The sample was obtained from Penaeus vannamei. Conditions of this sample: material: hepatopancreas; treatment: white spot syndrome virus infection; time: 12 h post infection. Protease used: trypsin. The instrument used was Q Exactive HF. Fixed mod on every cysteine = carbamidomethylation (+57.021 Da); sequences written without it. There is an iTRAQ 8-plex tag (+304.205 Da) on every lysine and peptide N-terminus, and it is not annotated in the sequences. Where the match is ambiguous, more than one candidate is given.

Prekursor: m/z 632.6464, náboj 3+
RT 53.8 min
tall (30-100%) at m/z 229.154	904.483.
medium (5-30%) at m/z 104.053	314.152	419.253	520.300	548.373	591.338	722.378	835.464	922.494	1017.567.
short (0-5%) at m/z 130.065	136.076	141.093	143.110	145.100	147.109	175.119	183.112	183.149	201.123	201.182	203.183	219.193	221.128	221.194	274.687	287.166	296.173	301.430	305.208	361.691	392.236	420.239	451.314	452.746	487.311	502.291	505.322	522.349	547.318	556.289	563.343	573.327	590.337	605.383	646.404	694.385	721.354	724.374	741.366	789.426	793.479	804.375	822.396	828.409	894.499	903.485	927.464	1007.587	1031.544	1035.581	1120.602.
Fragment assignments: 175.119 y1 | 556.289 y4 | 741.366 y6 | 828.409 y7 | 927.464 y8 | 420.239 b1 | 721.354 b3 | 822.396 b4 | 804.375 b4-H2O | 136.076 imm. Y
Rank 1: DWDTFVSNAAYFR, probability 90%
Modified residues: only the fixed ones
Monoisotopic mass: 1894.9157 Da
Error: +0.9 ppm
Intensity explained: 6%
Cleavages seen: 8 of 12
Measured neutral mass: 1894.917 Da
Stretches of unproven order: W2-D3, N8-A9, A10-F12